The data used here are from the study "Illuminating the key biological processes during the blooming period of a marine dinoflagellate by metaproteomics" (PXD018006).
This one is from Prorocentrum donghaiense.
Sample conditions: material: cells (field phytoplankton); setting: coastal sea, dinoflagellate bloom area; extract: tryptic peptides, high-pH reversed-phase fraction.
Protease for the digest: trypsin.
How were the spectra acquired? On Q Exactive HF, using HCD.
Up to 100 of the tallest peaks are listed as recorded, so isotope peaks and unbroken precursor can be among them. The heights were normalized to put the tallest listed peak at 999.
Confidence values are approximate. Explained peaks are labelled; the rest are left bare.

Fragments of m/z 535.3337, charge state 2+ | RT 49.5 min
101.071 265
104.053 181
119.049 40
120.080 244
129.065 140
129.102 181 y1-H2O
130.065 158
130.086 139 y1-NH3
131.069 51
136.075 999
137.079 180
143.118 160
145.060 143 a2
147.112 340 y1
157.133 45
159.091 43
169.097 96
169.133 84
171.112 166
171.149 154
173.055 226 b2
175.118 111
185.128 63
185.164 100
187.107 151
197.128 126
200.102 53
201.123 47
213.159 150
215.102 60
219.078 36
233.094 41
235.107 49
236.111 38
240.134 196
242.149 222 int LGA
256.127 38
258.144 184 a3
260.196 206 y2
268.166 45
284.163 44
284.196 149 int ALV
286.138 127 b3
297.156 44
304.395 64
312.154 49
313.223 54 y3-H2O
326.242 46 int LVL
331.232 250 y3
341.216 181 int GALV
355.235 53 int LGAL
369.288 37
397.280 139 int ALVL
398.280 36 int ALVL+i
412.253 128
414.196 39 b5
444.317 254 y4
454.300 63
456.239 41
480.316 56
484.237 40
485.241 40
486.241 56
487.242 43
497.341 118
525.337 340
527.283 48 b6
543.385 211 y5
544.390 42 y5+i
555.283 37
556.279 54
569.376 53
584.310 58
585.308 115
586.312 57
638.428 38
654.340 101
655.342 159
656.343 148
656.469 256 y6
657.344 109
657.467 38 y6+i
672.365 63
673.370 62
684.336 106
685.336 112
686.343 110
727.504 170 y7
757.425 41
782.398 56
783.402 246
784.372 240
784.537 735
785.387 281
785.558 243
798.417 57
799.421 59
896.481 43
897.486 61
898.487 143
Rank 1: N(deam)GLGALVLAIK
Certainty: 0.98
Mods: deamidation on N1 | Elemental formula: C49H88N12O14 | Error: -1.4 ppm | Cleavages seen: 9 of 10 | Precursor neutral mass: 1068.653 Da | Residues whose order the peaks leave open: N1-G2